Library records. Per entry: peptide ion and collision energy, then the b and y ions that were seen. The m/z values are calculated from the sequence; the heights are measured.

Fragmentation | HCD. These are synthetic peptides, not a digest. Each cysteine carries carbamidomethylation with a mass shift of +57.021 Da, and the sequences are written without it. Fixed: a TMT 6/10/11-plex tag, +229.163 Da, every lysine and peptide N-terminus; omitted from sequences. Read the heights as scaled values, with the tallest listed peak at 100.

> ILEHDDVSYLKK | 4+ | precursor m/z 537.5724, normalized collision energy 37
343.254	12	b1
361.724	31	b4²⁺
367.270	9	y2²⁺
376.276	22	y1
419.237	38	b5²⁺
423.812	16	y3²⁺
456.338	22	b2
476.750	97	b6²⁺
505.344	25	y4²⁺
521.636	9	y9³⁺
526.285	6	b7²⁺
548.860	100	y5²⁺
569.801	6	b8²⁺
585.381	91	b3
598.394	47	y6²⁺
655.908	47	y7²⁺
713.421	56	y8²⁺
781.951	3	y9²⁺
952.494	3	b6

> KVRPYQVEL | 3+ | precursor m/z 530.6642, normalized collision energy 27
132.102	37	y1
261.145	10	y2
360.213	3	y3
421.802	7	b3²⁺
551.860	7	b5²⁺
615.890	43	b6²⁺
665.424	80	b7²⁺
729.945	100	b8²⁺

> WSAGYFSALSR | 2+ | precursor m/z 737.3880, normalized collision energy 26
175.119	45	y1
262.151	9	y2
416.250	72	b1
503.282	31	b2
533.304	17	y5
574.319	25	b3
631.340	16	b4
680.373	13	y6
794.403	29	b5
900.457	31	y8
941.472	21	b6
971.495	32	y9
1028.504	12	b7
1058.526	100	y10
1212.625	23	b9
1299.657	29	b10

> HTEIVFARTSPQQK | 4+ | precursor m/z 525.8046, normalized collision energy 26
234.642	3	b2²⁺
299.163	31	b3²⁺
355.705	49	b4²⁺
365.226	8	y4²⁺
367.229	8	b1
376.276	33	y1
405.240	18	b5²⁺
457.924	5	b10³⁺
478.774	3	b6²⁺
504.334	28	y2
532.961	5	b12³⁺
572.835	23	y8²⁺
597.319	33	b3
632.393	3	y3
646.370	100	y9²⁺
686.383	10	b10²⁺
695.904	49	y10²⁺
710.403	23	b4
752.446	18	y11²⁺
798.938	8	b12²⁺
809.472	5	b5